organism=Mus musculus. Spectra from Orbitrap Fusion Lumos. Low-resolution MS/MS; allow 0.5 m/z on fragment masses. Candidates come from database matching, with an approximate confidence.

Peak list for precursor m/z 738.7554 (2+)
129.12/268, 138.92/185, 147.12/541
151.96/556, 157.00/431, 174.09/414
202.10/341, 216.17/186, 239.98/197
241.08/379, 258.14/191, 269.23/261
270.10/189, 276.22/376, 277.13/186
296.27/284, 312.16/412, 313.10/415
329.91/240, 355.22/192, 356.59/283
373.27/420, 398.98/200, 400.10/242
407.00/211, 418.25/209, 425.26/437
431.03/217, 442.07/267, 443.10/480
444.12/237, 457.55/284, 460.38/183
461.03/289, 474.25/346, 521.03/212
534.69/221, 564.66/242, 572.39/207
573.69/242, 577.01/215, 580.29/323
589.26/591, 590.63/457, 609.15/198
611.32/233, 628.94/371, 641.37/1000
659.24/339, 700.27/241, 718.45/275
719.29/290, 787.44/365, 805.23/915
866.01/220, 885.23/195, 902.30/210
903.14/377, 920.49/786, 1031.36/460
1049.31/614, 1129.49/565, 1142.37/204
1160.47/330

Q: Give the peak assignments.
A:
- y1+, 147.12
- y2+, 276.22
- y4+, 572.39
- y7+, 903.14
- b2+, 202.10
- b3+, 329.91
- y1-H2O+, 129.12
- y2-H2O+, 258.14
- y4-H3PO4+, 474.25
- y6-H3PO4+, 718.45
- y7-H3PO4+, 805.23
- y7-H2O+, 885.23
- y8-H3PO4+, 920.49
- y9-H3PO4+, 1049.31
- b3-H2O+, 312.16
- b3-NH3+, 313.10
- b4-NH3+, 442.07
- a2+, 174.09
- y5-H3PO4+ or y10-H3PO4++, 589.26

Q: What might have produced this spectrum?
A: {"NSQEDSEDS(+79.97)EEK": "firm"}

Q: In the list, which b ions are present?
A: b2 and b3.

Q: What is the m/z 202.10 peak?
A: m/z 202.10 is b2+: the first 2 residues (NS), charge 1+.